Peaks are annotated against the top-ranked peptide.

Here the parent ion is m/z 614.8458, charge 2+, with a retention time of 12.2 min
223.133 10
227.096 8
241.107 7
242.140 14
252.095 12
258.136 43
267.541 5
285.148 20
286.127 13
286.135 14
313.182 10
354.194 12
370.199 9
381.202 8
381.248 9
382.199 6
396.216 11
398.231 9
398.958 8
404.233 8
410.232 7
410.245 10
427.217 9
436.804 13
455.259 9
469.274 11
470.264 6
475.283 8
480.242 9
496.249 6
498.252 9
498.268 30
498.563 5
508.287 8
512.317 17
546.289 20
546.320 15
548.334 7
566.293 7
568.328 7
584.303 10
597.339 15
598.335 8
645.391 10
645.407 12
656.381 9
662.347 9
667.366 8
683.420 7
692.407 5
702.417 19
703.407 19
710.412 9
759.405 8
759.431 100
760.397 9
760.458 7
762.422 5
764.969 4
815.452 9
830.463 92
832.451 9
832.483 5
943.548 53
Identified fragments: 286.135: b2, 313.182: internal VAAA, 470.264: b4, 475.283: y5, 546.320: y6, 566.293: b6-H2O, 584.303: b6, 645.391: y7, 702.417: y8, 759.431: y9, 830.463: y10, 943.548: y11
Assignment: [+57.0215]-DLLAGGVAAAVSK (confidence 0.65); else D[+57.0215]LLAGGVAAAVSK (confidence 0.10)

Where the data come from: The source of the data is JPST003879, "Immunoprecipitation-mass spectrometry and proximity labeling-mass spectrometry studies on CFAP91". Sample from Mus musculus. Experimental condition: method: nanoLC-MS/MS, timsTOF Pro. Peptides were produced with trypsin as the protease.